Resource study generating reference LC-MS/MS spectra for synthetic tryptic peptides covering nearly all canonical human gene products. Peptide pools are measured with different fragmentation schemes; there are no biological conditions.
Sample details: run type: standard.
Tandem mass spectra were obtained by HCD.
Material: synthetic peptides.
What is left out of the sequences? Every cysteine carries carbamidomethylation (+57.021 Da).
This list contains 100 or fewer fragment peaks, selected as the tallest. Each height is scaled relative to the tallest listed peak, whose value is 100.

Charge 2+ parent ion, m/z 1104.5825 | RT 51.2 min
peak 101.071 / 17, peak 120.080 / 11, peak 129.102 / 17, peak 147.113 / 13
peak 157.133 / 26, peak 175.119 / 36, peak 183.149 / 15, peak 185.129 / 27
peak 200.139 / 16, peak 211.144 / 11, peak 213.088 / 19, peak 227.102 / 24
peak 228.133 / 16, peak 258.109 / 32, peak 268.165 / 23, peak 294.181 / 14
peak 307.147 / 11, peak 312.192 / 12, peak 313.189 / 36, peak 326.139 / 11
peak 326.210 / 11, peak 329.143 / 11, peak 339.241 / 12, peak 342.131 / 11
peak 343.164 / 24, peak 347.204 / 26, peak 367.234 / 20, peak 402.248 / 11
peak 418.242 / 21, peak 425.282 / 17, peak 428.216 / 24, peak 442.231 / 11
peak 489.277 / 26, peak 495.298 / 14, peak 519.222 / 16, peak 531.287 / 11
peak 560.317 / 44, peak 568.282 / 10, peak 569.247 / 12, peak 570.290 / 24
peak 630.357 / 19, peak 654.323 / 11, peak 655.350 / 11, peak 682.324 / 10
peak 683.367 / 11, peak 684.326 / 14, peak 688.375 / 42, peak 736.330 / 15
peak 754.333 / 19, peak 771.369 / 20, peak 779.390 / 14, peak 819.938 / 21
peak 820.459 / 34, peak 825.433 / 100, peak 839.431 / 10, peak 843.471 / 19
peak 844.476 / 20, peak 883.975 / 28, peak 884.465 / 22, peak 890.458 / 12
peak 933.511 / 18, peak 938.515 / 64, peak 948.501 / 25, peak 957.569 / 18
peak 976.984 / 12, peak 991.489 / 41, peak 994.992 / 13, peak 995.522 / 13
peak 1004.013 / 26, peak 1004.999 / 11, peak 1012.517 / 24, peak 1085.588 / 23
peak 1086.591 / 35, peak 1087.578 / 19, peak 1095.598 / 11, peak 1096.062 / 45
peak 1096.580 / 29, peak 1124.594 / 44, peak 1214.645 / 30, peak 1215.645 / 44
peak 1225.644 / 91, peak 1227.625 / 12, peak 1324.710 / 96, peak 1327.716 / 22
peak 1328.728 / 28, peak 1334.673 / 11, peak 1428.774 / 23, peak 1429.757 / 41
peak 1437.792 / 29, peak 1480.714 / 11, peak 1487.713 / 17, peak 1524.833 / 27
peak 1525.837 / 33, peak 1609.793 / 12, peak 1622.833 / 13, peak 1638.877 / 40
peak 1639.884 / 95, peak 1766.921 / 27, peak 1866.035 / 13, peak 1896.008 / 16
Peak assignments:
mz,ion
101.071,immonium Q
157.133,a2
175.119,y1
185.129,b2
258.109,internal QE
313.189,b3
347.204,y3
418.242,y4
428.216,internal IQEG
442.231,b4
489.277,y5
560.317,y6
570.290,b6
684.326,b7
688.375,y7
754.333,b8-NH3
771.369,b8
819.938,y15^2
825.433,y8
883.975,y17^2
938.515,y9
948.501,y18^2
1004.013,y19-NH3^2
1012.517,y19^2
1096.062,prec-NH3^2
1124.594,y10
1225.644,y11
1324.710,y12
1437.792,y13
1524.833,y14
1525.837,y14 iso1
1638.877,y15
1766.921,y17
Proposed sequence: AIQEGANSIVTWLHQAAAATR
Conf.: 0.99
PTMs: none; Calculated mass: 2207.1447 Da; Error: +2.6 ppm; Intensity explained: 49%; Backbone bonds with an ion: 17 of 20; Order not shown by the fragments: A1-I2, G5-A6, A19-T20